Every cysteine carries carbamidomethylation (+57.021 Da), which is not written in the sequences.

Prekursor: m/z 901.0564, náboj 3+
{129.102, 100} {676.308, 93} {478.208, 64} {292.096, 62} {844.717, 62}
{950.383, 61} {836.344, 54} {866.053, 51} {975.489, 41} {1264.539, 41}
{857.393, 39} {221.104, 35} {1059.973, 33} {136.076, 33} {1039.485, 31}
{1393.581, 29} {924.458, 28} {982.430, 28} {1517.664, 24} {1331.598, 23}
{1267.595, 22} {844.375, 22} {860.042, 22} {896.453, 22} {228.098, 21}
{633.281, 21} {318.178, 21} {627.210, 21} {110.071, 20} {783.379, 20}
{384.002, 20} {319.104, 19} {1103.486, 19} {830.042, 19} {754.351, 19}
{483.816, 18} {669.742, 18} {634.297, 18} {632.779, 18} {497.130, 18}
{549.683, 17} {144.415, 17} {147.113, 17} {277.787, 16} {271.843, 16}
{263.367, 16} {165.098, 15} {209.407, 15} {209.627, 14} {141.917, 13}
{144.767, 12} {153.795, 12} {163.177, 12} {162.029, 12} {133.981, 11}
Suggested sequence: none found
Observed mass: 2700.147 Da

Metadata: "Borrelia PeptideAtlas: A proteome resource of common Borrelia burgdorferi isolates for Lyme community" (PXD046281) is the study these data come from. Sample: Borreliella burgdorferi. Conditions of this sample: run type: fraction series; strain: B31-5A4; extract: total proteome, high pH reversed-phase fractionation; fraction: fraction 1.